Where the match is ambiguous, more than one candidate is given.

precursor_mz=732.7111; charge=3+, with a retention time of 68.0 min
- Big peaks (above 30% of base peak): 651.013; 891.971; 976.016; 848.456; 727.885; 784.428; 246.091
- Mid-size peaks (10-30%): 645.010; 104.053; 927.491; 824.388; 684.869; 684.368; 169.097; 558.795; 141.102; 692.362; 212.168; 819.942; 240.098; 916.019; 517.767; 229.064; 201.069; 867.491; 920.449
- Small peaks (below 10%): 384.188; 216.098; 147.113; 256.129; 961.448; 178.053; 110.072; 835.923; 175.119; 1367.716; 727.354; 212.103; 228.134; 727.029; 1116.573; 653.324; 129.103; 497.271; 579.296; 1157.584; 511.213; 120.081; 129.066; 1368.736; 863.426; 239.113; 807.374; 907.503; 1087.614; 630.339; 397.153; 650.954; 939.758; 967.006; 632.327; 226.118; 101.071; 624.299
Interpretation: MNPASGALSPLPRPN(deam)GTANTTK [98%]
PTMs: deamidation on N15
Calculated monoisotopic mass: 2195.1005 Da
Mass error: +5.0 ppm
From protein: AMMECR1-like protein (AMMECR1L, Q6DCA0)
Location: 79-100
Organism: Homo sapiens
Measured neutral mass: 2195.111 Da
Fragment annotation:
m/z 147.113: y1 +K
m/z 692.362: y7
m/z 807.374: y8 +N(deam)
m/z 1157.584: y11 +PRP
m/z 579.296: y11 2+
m/z 1367.716: y13 +PL
m/z 684.368: y13 2+
m/z 727.885: y14 2+ +S
m/z 784.428: y15 2+ +L
m/z 819.942: y16 2+ +A
m/z 848.456: y17 2+ +G
m/z 891.971: y18 2+ +S
m/z 927.491: y19 2+ +A
m/z 976.016: y20 2+ +P
m/z 651.013: y20 3+
m/z 246.091: b2 +MN
m/z 129.103: y1-H2O
m/z 967.006: y20-H2O 2+
m/z 229.064: b2-NH3
m/z 397.153: b4-NH3
m/z 727.029: parent-NH3 3+
m/z 101.071: int. GA-CO
m/z 129.066: int. GA
m/z 141.102: int. PA-CO
m/z 169.097: int. PA
m/z 212.103: int. NP
m/z 216.098: int. NT
m/z 256.129: int. PAS
m/z 384.188: int. PASGA
m/z 497.271: int. PASGAL
m/z 104.053: imm(M)
m/z 684.869: y13 2+ 13C

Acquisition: The sample comes from Homo sapiens. Experimental condition: strain: U2OS; material: cells; method: Q Exactive HF. Digested with trypsin. Fragmentation type: HCD.